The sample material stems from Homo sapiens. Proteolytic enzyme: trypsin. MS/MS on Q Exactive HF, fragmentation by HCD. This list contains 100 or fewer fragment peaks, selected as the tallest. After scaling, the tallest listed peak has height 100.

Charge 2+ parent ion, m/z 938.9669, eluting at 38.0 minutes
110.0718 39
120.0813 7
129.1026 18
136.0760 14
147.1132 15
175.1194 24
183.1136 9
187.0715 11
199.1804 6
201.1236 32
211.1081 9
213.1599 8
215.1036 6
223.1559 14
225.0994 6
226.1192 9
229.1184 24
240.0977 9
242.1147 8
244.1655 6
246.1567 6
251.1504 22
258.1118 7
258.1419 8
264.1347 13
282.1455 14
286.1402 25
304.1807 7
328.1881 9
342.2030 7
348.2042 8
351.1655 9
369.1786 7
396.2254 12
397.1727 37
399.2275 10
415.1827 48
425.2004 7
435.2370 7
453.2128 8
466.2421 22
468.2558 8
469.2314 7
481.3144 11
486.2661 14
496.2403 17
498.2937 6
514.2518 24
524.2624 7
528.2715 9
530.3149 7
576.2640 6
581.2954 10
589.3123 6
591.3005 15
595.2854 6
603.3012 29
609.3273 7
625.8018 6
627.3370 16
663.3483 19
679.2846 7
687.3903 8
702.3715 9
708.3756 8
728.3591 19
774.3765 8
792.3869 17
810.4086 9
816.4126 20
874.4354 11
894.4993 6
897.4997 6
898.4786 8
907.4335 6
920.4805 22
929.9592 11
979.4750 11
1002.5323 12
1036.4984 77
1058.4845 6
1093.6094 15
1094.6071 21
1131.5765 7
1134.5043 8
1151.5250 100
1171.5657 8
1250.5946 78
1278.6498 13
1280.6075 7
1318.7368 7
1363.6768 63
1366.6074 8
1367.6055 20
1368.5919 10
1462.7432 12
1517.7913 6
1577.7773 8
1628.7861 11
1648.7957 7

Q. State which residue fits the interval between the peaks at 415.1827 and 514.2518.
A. A difference of 99.0691 is observed; it matches valine (V), residue mass 99.0684.

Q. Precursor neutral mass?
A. It comes to 1875.919 Da, via (m/z − 1.00728) × 2.

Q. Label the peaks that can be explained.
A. imm. H at 110.0718; imm. Y at 136.0760; y1 at 175.1194; internal AD at 187.0715; a2 at 201.1236; b2-H2O at 211.1081; internal VL at 213.1599; internal DV at 215.1036; b2 at 229.1184; y2 at 246.1567; b3-H2O at 282.1455; internal VAD at 286.1402; internal DVL at 328.1881; b4-H2O at 397.1727; internal ADVL at 399.2275; b4 at 415.1827; y4 at 466.2421; b5-H2O at 496.2403; b5 at 514.2518; y10++ at 576.2640; y5 at 603.3012; b6-H2O at 609.3273; y11++ at 625.8018; b6 at 627.3370; y6 at 702.3715; y7 at 816.4126; y16++ at 874.4354; parent-H2O++ at 929.9592; y8 at 979.4750; y9 at 1036.4984; y10-NH3 at 1134.5043; y10 at 1151.5250; y11 at 1250.5946; y12 at 1363.6768; y13 at 1462.7432; y14 at 1577.7773

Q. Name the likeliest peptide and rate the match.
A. EVADVLVDGYNVHYGAR 0.99

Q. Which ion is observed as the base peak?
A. The peak at m/z 1151.5250 is assigned to y10, which represents the last 10 residues (DGYNVHYGAR), charge 1+.

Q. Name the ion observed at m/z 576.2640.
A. Assignment for m/z 576.2640: y10++, i.e. the last 10 residues (DGYNVHYGAR), charge 2+.